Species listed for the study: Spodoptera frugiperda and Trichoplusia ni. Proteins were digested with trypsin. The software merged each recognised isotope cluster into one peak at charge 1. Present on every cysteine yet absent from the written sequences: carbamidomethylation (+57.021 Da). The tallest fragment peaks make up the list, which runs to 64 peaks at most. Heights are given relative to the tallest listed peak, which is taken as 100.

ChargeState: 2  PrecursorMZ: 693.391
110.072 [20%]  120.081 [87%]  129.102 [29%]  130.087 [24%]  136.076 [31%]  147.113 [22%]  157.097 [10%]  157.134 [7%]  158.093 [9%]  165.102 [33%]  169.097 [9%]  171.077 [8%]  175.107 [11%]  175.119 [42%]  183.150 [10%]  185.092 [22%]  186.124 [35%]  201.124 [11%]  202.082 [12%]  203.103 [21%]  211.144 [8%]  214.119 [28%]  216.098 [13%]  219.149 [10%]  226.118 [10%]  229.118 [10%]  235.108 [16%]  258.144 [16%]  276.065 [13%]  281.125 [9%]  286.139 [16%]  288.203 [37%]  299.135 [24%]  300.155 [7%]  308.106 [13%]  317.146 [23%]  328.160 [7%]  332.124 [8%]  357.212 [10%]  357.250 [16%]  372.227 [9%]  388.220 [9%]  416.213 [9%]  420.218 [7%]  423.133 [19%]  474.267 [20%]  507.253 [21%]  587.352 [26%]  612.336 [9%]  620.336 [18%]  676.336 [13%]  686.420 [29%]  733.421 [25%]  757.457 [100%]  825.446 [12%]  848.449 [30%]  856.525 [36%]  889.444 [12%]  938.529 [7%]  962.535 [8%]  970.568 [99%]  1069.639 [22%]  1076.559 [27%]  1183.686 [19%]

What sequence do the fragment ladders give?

Precursor at m/z 693.391 and 2+, hence neutral mass 1384.767 Da.

y series read C-terminus first; origin at water plus a proton (19.018):
y1 175.119: +156.101 = R
y2 288.203: +113.084 = L/I
y ion 474.267: +186.064 = possibly W, or A + D, or E + G
y ion 587.352: +113.085 = L/I
y ion 686.420: +99.068 = V
y ion 757.457: +71.037 = A
y ion 856.525: +99.068 = V
y ion 970.568: +114.043 = N
y ion 1069.639: +99.071 = V
y ion 1183.686: +114.047 = N
Step from the final y ion to the whole peptide (MH+): 202.09 = possibly A + M, or T + T

Beginning at a proton (1.007), read the b ions from the N-terminus:
b2 203.103: +202.096 = possibly A + M, or T + T
b3 317.146: +114.043 = N
b4 416.213: +99.067 = V

Partial sequence: [202.096 Da]NVNVAVL[186.064 Da]LR. Mass does not tell L from I, so L stands for either.

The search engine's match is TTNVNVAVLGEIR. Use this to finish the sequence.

202.096 Da is TT, whose residues add up to 202.095.
186.064 Da is GE, whose residues add up to 186.064.
The peptide's calculated mass is 1384.767 Da.

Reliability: confident
Marked peaks: 158.093 [y1-NH3], 175.107 [a2], 175.119 [y1], 185.092 [b2-H2O], 186.124 [internal NV-CO], 203.103 [b2], 214.119 [internal NV], 216.098 [internal TN], 288.203 [y2], 299.135 [b3-H2O], 300.155 [internal LGE], 317.146 [b3], 328.160 [internal NVN], 388.220 [a4], 416.213 [b4], 474.267 [y4], 587.352 [y5], 686.420 [y6], 757.457 [y7], 856.525 [y8], 970.568 [y9], 1069.639 [y10], 1183.686 [y11]